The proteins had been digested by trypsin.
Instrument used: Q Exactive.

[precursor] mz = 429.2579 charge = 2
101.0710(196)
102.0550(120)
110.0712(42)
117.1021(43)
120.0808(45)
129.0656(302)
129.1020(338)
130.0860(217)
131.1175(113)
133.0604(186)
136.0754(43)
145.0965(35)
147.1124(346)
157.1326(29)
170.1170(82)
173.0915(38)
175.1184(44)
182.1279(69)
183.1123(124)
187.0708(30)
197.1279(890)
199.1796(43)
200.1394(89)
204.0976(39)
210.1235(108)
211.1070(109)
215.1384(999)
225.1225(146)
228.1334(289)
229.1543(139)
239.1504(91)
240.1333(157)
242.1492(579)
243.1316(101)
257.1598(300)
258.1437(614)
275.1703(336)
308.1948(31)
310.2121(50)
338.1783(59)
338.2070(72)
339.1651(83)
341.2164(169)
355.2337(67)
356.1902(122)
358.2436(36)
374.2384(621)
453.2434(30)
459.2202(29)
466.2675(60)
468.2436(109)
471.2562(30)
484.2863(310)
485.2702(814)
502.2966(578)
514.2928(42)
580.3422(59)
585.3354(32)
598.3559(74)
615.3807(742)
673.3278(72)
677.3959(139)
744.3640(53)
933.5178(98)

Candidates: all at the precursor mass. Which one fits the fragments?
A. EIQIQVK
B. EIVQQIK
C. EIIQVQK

C: EIIQVQK. Ion matches (b and y): 5 for A, 4 for B and 7 for C.

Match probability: 99%
Peak labels:
- Q immonium, 101.0710
- a(1), 102.0550
- y(1)-H2O, 129.1020
- y(1)-NH3, 130.0860
- y(1), 147.1124
- internal QV-CO, 200.1394
- a(2), 215.1384
- b(2)-H2O, 225.1225
- internal QV, 228.1334
- internal IQ, 242.1492
- b(2), 243.1316
- y(2)-H2O, 257.1598
- y(2)-NH3, 258.1437
- y(2), 275.1703
- y(5)++, 308.1948
- b(3)-H2O, 338.2070
- internal IQV, 341.2164
- internal IIQ, 355.2337
- internal QVQ, 356.1902
- y(3), 374.2384
- b(4)-H2O, 466.2675
- y(4)-H2O, 484.2863
- y(4)-NH3, 485.2702
- y(4), 502.2966
- y(5)-NH3, 598.3559
- y(5), 615.3807